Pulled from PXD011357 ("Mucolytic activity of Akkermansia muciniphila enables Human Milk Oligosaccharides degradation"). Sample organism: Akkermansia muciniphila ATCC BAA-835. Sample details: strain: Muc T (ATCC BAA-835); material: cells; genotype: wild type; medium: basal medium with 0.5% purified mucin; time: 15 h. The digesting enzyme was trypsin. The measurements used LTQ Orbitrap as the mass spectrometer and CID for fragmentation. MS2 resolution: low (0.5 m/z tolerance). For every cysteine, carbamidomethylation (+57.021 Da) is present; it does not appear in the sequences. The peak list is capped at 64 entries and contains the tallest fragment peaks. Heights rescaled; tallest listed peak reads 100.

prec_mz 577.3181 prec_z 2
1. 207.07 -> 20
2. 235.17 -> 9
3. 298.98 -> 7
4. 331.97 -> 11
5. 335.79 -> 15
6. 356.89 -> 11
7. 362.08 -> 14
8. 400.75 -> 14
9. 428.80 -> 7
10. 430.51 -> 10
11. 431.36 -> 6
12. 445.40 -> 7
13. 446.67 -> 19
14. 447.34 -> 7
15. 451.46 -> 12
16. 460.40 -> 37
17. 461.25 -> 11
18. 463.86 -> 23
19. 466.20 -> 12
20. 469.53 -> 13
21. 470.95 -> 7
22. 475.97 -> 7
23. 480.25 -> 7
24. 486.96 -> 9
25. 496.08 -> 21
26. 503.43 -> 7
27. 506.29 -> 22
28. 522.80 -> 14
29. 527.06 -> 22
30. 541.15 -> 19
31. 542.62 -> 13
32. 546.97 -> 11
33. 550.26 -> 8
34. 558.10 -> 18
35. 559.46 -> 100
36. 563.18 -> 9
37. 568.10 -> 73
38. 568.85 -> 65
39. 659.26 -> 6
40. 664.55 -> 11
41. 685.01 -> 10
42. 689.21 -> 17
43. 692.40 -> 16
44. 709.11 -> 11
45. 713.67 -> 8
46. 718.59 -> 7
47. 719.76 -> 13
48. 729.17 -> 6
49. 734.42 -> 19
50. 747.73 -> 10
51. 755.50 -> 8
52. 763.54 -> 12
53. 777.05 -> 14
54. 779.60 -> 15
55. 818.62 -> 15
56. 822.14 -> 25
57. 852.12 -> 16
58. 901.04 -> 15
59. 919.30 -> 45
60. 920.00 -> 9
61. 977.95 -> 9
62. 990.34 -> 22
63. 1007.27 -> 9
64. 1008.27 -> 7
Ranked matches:
1) YATEIMLGKK | confident, 99%
Modifications: none
Elemental formula: C52H88N12O15S
Mass error: +0.3 ppm
Matched intensity: 28%
Bonds covered: 7 of 9
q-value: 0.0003
Protein: Carbamoyl phosphate synthase large chain (carB, B2UPH5)
Residues: 857-866
Residues whose order the peaks leave open: I5-M6, G8-K9
Ions assigned: 207.07 [a2], 331.97 [y3], 335.79 [b3], 460.40 [y8++], 568.10 [parent-H2O++], 689.21 [y6], 709.11 [b6], 822.14 [b7], 919.30 [y8], 990.34 [y9], 1007.27 [b9], 1008.27 [b9 13C]